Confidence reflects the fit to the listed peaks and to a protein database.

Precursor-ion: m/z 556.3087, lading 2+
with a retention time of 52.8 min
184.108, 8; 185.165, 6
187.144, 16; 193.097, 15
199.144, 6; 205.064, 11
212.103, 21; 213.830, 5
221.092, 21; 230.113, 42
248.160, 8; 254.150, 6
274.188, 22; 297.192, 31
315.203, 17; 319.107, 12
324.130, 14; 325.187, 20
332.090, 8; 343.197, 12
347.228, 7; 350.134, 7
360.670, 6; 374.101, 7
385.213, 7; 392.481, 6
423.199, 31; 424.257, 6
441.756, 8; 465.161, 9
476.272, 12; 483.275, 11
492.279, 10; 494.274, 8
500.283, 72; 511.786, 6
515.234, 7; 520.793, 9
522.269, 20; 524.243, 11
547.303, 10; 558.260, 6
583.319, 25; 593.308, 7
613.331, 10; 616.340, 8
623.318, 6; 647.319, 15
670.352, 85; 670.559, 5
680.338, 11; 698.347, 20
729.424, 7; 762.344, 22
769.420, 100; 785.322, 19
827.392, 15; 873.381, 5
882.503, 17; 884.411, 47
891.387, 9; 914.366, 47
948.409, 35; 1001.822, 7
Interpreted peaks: [(212.103, "b3-H2O+"), (230.113, "b3+"), (248.160, "y2+"), (315.203, "a4+"), (324.130, "int(GHE)"), (325.187, "b4-H2O+"), (343.197, "b4+"), (347.228, "y3+"), (385.213, "y7++"), (423.199, "int(VGHE)"), (424.257, "b5-H2O+"), (441.756, "y8++"), (476.272, "y4+"), (483.275, "y9-H2O++"), (492.279, "y9++"), (511.786, "y10-H2O++"), (520.793, "y10++"), (547.303, "precursor-H2O++"), (613.331, "y5+"), (670.352, "y6+"), (769.420, "y7+"), (882.503, "y8+")]
Best candidate: AGTIVGHEVTK 99%
Chemical formula: C48H82N14O16 | Calculated mass: 1110.6033 Da | Error: -0.4 ppm | Bond coverage: 9 of 10 | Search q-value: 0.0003 | Organism: Chlorobaculum tepidum | Cleavage: one end was not made by the enzyme

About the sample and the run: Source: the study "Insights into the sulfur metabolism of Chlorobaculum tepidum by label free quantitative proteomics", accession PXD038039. Sample origin: Chlorobaculum tepidum TLS. Lysis in S-TRAP buffer, TCEP/IAA, S-TRAP digestion, C18 desalting; nanoLC (C18, 45 min gradient for globules, 180 min for cells) on Orbitrap Fusion Lumos, DDA, HCD. Sample details: material: whole cell lysate; time: 40 hours post incubation. Protease for the digest: trypsin. The experiment used HCD for fragmentation.